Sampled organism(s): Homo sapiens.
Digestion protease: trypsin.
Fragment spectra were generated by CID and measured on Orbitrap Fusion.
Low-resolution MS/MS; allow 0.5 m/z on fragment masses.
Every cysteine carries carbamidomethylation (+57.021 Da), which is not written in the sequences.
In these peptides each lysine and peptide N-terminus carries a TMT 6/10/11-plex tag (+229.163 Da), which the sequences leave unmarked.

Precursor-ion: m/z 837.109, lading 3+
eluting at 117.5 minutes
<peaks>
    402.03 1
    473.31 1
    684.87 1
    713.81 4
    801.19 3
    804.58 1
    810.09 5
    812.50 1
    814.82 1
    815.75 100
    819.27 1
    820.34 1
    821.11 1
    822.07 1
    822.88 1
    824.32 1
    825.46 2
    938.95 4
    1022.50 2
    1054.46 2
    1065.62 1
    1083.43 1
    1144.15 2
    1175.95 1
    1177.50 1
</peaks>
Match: not identified
Neutral mass: 2508.305 Da